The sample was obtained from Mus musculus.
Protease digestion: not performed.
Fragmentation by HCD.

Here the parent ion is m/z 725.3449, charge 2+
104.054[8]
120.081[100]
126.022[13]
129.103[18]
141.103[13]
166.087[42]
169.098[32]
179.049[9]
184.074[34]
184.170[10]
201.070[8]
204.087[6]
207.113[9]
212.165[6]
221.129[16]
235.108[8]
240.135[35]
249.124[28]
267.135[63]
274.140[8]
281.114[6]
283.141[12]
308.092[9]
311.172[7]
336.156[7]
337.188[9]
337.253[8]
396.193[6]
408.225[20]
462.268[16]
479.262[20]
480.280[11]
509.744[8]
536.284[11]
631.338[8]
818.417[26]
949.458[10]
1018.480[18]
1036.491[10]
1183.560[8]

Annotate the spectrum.
104.05	imm M
120.08	imm F
141.10	a2
166.09	y1
169.10	b2
207.11	int. SF-28
235.11	int. SF
240.14	b3
249.12	y2-18
267.14	y2
283.14	int. PGQ
311.17	int. APAA
336.16	int. SFT
337.19	b4
396.19	y3-18
408.23	b5
479.26	b6
536.28	b7
818.42	b10
949.46	b11
1018.48	b12-18
1036.49	b12
1183.56	b13

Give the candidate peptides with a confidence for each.
APAPAAGPGQMSFTF [very strong]